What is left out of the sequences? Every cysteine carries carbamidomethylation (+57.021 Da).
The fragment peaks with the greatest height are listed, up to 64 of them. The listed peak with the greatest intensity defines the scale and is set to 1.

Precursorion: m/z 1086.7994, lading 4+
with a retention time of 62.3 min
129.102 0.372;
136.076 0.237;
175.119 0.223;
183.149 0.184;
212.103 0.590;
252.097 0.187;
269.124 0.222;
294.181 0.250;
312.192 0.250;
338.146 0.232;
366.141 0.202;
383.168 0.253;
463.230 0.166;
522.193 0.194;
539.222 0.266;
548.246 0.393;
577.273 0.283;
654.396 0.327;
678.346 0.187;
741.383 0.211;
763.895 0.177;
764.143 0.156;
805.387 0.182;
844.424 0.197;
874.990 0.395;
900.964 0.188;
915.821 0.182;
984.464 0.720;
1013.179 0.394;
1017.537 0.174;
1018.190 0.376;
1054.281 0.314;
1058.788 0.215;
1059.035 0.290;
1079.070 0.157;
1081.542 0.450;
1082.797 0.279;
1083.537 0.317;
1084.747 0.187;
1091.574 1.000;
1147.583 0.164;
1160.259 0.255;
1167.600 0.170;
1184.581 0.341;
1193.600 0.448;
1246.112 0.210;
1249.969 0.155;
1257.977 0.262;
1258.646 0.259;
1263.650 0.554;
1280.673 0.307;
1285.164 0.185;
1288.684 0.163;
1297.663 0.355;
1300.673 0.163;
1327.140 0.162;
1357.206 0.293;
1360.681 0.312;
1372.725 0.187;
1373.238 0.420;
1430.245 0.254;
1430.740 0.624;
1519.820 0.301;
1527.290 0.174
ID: NPGNSSPITSESNTVDGKYTLPLTAINQFLTVGGEWRHDK (90%)
Chemical formula: C190H295N53O64
Calculated monoisotopic mass: 4343.1458 Da
Precursor mass error: +5.2 ppm
Matched intensity: 40%
Cleavages seen: 11 of 39
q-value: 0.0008
From protein: Colicin I receptor (cirA, P17315)
Residues the ladder does not order: N1-P2, S5-V15, G17-L21, P22-F29, G33-E35, W36-K40
Ions assigned: y(19)++ at 1091.574; y(8) at 984.464; y(25)++ isotope at 1430.740; b(2) at 212.103; y(24)++ isotope at 1373.238; y(1)-H2O at 129.102; y(11) at 1297.663; y(10) at 1184.581; y(9) at 1083.537; b(6)-H2O at 539.222; y(25)++ at 1430.245; b(4) at 383.168; int PIT at 312.192; int PIT-H2O at 294.181; immonium Y at 136.076; b(3) at 269.124; y(5) at 741.383; b(4)-NH3 at 366.141; b(3)-NH3 at 252.097; y(24)++ at 1372.725

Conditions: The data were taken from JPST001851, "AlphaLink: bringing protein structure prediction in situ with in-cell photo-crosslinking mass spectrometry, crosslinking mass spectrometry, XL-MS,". The sample originates from Escherichia coli. Recorded for this sample: run type: fraction series; strain: K12; material: cells; treatment: photo-leucine labelling and in-cell UV crosslinking; dose: 0.75 mM photo-leucine; time: 22 h growth; medium: M9 minimal medium with 0.2% glucose; extract: membrane fraction, crosslinked peptides enriched by SCX and SEC; fraction: SCX20_SEC6. Digestion of the proteins employed trypsin. Data acquired on Orbitrap Fusion Lumos.